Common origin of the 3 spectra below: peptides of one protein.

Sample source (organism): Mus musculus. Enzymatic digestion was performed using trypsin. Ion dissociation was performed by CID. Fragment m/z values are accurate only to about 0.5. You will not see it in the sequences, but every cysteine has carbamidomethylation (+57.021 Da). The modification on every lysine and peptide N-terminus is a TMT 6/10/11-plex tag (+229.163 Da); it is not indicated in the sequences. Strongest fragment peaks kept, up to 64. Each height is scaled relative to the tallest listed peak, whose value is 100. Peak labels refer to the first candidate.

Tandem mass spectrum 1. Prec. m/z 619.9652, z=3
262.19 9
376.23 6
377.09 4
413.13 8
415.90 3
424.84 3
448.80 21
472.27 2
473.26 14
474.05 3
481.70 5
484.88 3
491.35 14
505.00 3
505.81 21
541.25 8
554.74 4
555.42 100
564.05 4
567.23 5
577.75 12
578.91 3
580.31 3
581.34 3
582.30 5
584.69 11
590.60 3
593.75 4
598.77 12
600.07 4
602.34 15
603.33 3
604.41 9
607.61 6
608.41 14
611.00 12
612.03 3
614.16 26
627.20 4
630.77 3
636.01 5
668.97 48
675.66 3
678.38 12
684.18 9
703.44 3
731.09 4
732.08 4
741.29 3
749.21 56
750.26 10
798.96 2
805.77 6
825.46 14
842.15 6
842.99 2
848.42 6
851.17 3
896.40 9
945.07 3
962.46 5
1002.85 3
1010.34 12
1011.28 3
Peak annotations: [(262.19, "y2"), (491.35, "y4"), (749.21, "y6"), (848.42, "y7"), (424.84, "y7++"), (962.46, "y8"), (481.70, "y8++"), (678.38, "b4"), (825.46, "b5"), (896.40, "b6"), (1010.34, "b7"), (505.81, "b7++"), (555.42, "b8++"), (684.18, "b10++"), (798.96, "b12++"), (602.34, "y5-H2O"), (611.00, "b9-H2O++"), (614.16, "prec-H2O+++"), (750.26, "y6 isotope"), (1011.28, "b7 isotope")]
Possible peptides:
1) GDLYFANVEENDSR	99%

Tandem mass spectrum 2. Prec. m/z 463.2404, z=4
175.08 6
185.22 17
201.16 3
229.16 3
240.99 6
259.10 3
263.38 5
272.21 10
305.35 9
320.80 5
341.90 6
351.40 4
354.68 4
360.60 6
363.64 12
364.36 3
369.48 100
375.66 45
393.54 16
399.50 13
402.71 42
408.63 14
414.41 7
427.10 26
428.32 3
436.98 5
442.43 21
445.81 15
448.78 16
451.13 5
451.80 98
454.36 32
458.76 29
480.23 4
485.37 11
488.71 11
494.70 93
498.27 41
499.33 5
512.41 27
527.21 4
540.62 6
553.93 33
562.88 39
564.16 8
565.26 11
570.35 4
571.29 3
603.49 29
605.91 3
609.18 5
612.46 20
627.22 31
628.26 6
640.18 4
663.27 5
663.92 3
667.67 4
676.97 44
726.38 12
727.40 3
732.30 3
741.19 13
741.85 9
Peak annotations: [(175.08, "y1"), (272.21, "y2"), (369.48, "y3"), (185.22, "y3++"), (498.27, "y4"), (627.22, "y5"), (726.38, "y6"), (363.64, "y6++"), (414.41, "y7++"), (605.91, "y10++"), (512.41, "b7++"), (562.88, "b8++"), (375.66, "b8+++"), (612.46, "b9++"), (676.97, "b10++"), (451.80, "b10+++"), (741.19, "b11++"), (494.70, "b11+++"), (480.23, "y4-H2O"), (553.93, "b8-H2O++"), (603.49, "b9-H2O++"), (458.76, "prec-H2O++++"), (499.33, "y4 isotope"), (628.26, "y5 isotope"), (727.40, "y6 isotope")]
Possible peptides:
1) ASHDFHVTVEEPPR	99%

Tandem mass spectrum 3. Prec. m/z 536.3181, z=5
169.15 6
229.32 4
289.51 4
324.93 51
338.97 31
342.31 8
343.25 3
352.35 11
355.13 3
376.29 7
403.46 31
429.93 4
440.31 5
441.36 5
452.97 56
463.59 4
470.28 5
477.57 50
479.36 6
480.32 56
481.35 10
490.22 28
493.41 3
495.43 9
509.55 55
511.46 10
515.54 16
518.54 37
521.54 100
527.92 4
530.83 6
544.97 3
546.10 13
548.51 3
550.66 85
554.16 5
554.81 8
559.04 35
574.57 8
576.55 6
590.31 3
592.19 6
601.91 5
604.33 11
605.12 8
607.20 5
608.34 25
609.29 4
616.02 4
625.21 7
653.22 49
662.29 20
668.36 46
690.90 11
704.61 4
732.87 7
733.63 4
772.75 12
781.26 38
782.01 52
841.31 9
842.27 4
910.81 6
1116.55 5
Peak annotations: [(376.29, "y1"), (477.57, "y2"), (608.34, "y3"), (429.93, "y5++"), (479.36, "y6++"), (604.33, "y8++"), (732.87, "y11++"), (781.26, "y12++"), (521.54, "y12+++"), (668.36, "y16+++"), (480.32, "b2"), (338.97, "b4++"), (403.46, "b5++"), (452.97, "b6++"), (509.55, "b7++"), (1116.55, "b8"), (559.04, "b8++"), (910.81, "b15++"), (653.22, "b16+++"), (690.90, "b17+++"), (590.31, "y3-H2O"), (515.54, "y12-H2O+++"), (662.29, "y16-H2O+++ or b11-H2O++"), (772.75, "y12-H2O++ or y12-NH3++"), (481.35, "b2 isotope"), (609.29, "y3 isotope")]
Possible peptides:
1) IHPVEVLVPGAEHIVHLMTK	99%

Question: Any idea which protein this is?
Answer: Neural cell adhesion molecule L1-like protein (Chl1, P70232).

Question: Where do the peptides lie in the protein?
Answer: GDLYFANVEENDSR (186-199), ASHDFHVTVEEPPR (319-332), IHPVEVLVPGAEHIVHLMTK (1032-1051).

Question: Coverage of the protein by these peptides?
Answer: They cover 48 of 1209 residues (4%).